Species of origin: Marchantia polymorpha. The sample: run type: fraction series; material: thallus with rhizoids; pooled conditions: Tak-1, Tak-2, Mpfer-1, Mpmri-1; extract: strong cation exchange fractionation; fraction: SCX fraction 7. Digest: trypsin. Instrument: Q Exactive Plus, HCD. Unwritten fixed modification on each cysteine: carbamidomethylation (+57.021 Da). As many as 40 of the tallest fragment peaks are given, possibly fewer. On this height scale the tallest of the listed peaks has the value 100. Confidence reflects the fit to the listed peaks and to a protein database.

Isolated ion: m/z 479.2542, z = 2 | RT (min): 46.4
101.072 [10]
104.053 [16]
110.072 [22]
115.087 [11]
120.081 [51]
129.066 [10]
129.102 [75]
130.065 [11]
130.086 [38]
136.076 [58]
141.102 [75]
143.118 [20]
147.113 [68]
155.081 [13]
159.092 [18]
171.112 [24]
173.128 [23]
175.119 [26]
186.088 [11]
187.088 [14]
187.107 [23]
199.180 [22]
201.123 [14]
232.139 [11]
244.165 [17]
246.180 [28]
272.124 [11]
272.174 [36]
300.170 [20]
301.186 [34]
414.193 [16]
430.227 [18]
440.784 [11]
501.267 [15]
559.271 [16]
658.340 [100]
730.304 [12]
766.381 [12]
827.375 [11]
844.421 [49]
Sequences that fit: {"IWVEEGPK": "99%"}
Modifications: none | Formula: C45H68N10O13 | Monoisotopic mass: 956.4967 Da | Precursor mass error: -3.0 ppm | Share of listed intensity explained: 47% | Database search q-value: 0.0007 | Neutral mass: 956.494 Da
Annotation: y1 147.113, y2 244.165, y3 301.186, y4 430.227, y5 559.271, y6 658.340, y7 844.421, b2 300.170, y1-H2O 129.102, y1-NH3 130.086, a2 272.174, int GP 155.081, imm(W) 159.092